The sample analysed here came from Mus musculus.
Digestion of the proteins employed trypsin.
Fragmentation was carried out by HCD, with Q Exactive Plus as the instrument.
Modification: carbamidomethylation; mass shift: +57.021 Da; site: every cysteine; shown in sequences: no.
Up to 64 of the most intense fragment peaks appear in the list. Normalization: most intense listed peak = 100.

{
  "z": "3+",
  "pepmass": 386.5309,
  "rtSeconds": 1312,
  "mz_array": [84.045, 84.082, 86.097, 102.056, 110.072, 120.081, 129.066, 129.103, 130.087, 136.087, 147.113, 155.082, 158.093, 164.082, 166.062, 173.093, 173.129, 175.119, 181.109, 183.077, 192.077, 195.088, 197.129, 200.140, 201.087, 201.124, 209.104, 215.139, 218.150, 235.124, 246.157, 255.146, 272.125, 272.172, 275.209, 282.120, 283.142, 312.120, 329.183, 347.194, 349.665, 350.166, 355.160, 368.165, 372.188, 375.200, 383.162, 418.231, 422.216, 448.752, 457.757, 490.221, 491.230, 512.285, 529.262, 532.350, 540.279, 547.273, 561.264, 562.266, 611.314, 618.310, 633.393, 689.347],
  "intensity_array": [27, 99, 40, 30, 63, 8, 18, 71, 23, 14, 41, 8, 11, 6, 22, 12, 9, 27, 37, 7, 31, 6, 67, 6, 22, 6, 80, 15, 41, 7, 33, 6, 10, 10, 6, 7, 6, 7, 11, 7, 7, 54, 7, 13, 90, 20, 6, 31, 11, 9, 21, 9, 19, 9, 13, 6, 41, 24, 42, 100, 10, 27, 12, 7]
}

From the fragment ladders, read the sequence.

The precursor is at m/z 386.5309, its charge is 3+, and its neutral mass is 1156.571 Da.

Start at 19.018 (water plus a proton) and follow the y series from the C-terminus:
y1 147.113: +128.095 = K
y2 218.150: +71.037 = A
y3 347.194: +129.044 = E
y4 418.231: +71.037 = A
y5 547.273: +129.042 = E
y6 618.310: +71.037 = A
y7 689.347: +71.037 = A
From the last y ion to the whole peptide (MH+): 468.23 = an open gap

Here is the b series, read from the N-terminus and starting from a proton (1.007):
b(n) 372.188: +371.181 = an open gap
b(n) 540.279: +168.091 = a gap that could be A + P
b(n) 611.314: +71.035 = A

The complement of y 689.347 lies 97.05 from b 372.188: P

So far the sequence reads <gap 371.181>PAAEAEAK, with masses in place of the unread parts.

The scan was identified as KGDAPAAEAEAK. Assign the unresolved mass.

The gap of 371.181 is KGDA, calculated 371.180.
Peptide mass: 1156.572 Da (calculated).

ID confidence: 99%
Fragment annotation:
| m/z | ion |
|---|---|
| 84.05 | imm E-H2O |
| 84.08 | imm K-NH3 |
| 102.06 | imm E |
| 129.10 | y1-H2O |
| 130.09 | y1-NH3 |
| 147.11 | y1 |
| 200.14 | y2-H2O |
| 201.12 | y2-NH3 |
| 218.15 | y2 |
| 235.12 | b5^2 |
| 272.13 | int(AAE) |
| 283.14 | b3-H2O |
| 329.18 | y3-H2O |
| 347.19 | y3 |
| 355.16 | b4-NH3 |
| 372.19 | b4 |
| 418.23 | y4 |
| 512.29 | a6 |
| 529.26 | y5-H2O |
| 540.28 | b6 |
| 547.27 | y5 |
| 611.31 | b7 |
| 618.31 | y6 |
| 689.35 | y7 |